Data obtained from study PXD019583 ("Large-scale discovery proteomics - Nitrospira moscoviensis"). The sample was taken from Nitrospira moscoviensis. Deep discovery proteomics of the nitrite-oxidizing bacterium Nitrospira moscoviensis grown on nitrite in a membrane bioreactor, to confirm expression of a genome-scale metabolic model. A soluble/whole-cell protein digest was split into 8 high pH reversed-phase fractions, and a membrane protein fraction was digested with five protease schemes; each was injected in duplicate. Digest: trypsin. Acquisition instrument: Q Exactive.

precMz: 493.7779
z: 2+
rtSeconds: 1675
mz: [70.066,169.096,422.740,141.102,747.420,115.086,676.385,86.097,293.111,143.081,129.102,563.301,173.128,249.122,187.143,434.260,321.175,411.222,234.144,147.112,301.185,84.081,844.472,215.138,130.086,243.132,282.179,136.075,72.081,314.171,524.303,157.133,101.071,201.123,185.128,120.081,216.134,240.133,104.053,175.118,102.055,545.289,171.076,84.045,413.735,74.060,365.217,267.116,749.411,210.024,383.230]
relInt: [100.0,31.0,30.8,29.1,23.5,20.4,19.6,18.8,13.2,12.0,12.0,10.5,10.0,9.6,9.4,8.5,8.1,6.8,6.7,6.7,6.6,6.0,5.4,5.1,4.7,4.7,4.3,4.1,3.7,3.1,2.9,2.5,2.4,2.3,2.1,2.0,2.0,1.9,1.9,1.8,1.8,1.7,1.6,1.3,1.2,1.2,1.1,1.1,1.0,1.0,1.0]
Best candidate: AAPAIELSSK
Confidence: 99%
Not ruled out: none in contention
Mods: none; Precursor mass error: -3.2 ppm; Intensity explained: 87%; Bond coverage: 8 of 9; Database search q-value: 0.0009; Protein's organism: Nitrospira moscoviensis; Observed mass: 985.541 Da; Peptide ends: one end was not made by the enzyme
Assignments: 70.066 [immonium P] | 84.045 [immonium E-H2O] | 84.081 [immonium K-NH3] | 86.097 [immonium L/I] | 102.055 [immonium E] | 115.086 [a2] | 129.102 [y1-H2O] | 130.086 [y1-NH3] | 141.102 [internal AP-CO] | 143.081 [b2] | 147.112 [y1] | 157.133 [internal AI-CO] | 169.096 [internal AP] | 173.128 [internal LS-CO] | 185.128 [internal AI] | 201.123 [internal LS] | 215.138 [internal IE-CO] | 216.134 [y2-H2O] | 234.144 [y2] | 240.133 [b3] | 243.132 [internal IE] | 282.179 [internal PAI] | 314.171 [internal AIE] | 321.175 [y3] | 411.222 [internal PAIE] | 413.735 [y8-H2O++] | 422.740 [y8++] | 434.260 [y4] | 524.303 [internal PAIEL] | 545.289 [y5-H2O] | 563.301 [y5] | 676.385 [y6] | 747.420 [y7] | 844.472 [y8]